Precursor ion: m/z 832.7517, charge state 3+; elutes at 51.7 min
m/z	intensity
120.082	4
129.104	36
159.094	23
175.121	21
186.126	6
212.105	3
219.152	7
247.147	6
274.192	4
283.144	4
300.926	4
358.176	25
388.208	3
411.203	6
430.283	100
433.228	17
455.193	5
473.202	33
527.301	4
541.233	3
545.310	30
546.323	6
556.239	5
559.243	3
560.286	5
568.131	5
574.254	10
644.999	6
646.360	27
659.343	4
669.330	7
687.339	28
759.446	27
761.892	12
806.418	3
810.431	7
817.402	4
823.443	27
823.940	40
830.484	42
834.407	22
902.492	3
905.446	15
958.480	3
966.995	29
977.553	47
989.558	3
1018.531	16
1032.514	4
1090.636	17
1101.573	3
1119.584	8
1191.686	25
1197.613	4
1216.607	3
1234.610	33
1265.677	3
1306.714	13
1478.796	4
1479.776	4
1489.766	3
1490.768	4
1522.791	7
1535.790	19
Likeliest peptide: VFWMPNAQPIDGTHASAISPSNR
Conf.: 90%
Modifications: none
Chemical formula: C110H166N32O33S
Share of listed intensity explained: 17%
Stretches of unproven order: V1-F2, P5-Q8, P9-D11, G12-H14, A15-I18, S19-N22
Fragment annotation:
imm. F 120.082
imm. W 159.094
y1+ 175.121
a2+ 219.152
b2+ 247.147
b3+ 433.228
y5+ 560.286
y15++ 761.892
y16-NH3++ 817.402
y9+ 902.492
y19-NH3++ 958.480
y19++ 966.995
y20++ 1032.514
y12+ 1197.613
y15+ 1522.791

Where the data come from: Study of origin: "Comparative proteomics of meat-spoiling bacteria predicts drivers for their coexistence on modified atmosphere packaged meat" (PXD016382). Sample conditions: material: bacterial cells; medium: meat simulation medium; time: exponential growth phase. Digested with trypsin. Instrument used: Q Exactive HF-X. Fragmentation used: HCD.